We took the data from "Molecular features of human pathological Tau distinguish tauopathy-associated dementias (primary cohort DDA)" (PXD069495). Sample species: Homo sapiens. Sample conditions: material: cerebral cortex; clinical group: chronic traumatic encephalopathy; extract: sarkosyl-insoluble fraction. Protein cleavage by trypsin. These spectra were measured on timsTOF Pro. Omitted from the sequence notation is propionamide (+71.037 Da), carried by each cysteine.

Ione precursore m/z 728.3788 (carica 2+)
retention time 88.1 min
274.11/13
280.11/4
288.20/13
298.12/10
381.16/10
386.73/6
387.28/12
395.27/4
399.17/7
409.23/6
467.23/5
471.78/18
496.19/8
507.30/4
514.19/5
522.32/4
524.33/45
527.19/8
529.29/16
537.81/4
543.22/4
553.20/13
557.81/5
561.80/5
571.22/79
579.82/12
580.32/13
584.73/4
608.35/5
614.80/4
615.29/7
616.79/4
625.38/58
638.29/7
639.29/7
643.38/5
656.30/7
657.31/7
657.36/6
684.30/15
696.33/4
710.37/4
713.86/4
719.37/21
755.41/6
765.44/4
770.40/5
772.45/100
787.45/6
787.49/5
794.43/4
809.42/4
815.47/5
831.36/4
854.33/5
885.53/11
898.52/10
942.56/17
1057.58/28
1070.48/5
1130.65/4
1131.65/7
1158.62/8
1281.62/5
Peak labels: 274.11 [TDG internal], 280.11 [b2-18], 288.20 [y2], 298.12 [b2], 381.16 [b3-18], 386.73 [y6^2+], 387.28 [y3], 399.17 [b3], 471.78 [y8^2+], 496.19 [b4-18], 507.30 [y4-17], 514.19 [b4], 524.33 [y4], 529.29 [y9^2+], 543.22 [a5], 553.20 [b5-18], 571.22 [b5], 579.82 [y10^2+], 580.32 [y10^2+ iso1], 608.35 [y5-17], 625.38 [y5], 656.30 [a6], 684.30 [b6], 719.37 [precursor-18^2+], 755.41 [y6-17], 772.45 [y6], 831.36 [b7], 885.53 [y7], 942.56 [y8], 1057.58 [y9], 1158.62 [y10], 1281.62 [b11]
Candidate sequences: {"[Glu->pyro-Glu]-EWTDGLFTHVLR": "75%"}